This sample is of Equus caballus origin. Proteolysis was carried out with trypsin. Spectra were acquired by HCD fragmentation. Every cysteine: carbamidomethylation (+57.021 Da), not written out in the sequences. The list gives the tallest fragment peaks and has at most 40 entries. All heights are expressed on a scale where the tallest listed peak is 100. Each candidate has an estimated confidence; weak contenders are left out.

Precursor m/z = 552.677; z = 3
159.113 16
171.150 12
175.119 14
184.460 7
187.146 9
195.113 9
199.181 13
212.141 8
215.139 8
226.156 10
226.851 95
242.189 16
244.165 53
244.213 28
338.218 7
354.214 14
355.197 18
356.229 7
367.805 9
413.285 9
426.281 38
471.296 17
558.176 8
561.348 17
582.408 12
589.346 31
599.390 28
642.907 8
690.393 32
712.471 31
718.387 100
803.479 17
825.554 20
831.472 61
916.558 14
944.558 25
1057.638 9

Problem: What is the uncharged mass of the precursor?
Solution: M = (m/z − 1.00728) × 3 = 1655.009 Da.

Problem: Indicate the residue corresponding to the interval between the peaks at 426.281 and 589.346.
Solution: Difference 163.065, in line with tyrosine (Y) (residue mass 163.063).

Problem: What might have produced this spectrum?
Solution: RLGVYELLLKVQPK
P(correct): 99%

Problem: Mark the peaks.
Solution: y2-H2O 226.156, int. LK 242.189, y2 244.165, y3-H2O 354.214, y3-NH3 355.197, int. KVQ 356.229, y7++ 413.285, b4 426.281, y4 471.296, a5 561.348, b5 589.346, y5 599.390, b11++ 642.907, a6 690.393, y6 712.471, b6 718.387, a7 803.479, y7 825.554, b7 831.472, a8 916.558, b8 944.558, b9 1057.638

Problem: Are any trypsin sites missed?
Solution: The enzyme failed to cut after R1 and K10, giving a count of 2.

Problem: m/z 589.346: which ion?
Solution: Ion: b5. m/z: 589.346. Corresponds to the first 5 residues (RLGVY), charge 1+.

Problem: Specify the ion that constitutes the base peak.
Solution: The annotation at m/z 718.387 is b6, which stands for the first 6 residues (RLGVYE), charge 1+.

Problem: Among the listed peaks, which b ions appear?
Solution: b4, b5, b6, b7, b8, b9 and b11.